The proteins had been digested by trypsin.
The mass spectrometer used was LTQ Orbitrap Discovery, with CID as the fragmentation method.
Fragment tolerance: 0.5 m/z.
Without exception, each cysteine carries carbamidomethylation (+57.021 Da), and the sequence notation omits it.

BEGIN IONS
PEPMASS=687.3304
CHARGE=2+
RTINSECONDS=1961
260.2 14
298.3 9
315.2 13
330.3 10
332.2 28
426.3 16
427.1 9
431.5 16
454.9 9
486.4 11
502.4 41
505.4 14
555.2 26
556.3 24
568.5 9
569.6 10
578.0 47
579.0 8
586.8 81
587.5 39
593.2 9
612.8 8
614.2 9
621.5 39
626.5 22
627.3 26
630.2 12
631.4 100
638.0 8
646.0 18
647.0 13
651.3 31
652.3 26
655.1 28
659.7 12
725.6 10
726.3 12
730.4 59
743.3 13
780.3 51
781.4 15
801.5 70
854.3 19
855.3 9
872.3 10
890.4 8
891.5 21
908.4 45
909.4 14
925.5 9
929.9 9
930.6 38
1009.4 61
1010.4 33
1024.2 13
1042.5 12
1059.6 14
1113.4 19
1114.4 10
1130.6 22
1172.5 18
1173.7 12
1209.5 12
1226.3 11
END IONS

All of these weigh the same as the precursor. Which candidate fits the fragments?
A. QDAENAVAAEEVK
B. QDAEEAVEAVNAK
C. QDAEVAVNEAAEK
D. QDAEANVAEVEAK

Choice B (QDAEEAVEAVNAK). Matched b and y ion counts: 5 for A, 13 for B, 5 for C and 5 for D.

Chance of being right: 0.99
Marked peaks: y3 332.2, y5 502.4, y6 631.4, y7 730.4, y8 801.5, y9 930.6, y10 1059.6, y11 1130.6, b3 315.2, b7 743.3, b8 872.3, b10 1042.5, b4-H2O 426.3, b5-H2O 555.2, b6-NH3 627.3, b7-NH3 726.3, b9-H2O 925.5, b12-H2O 1209.5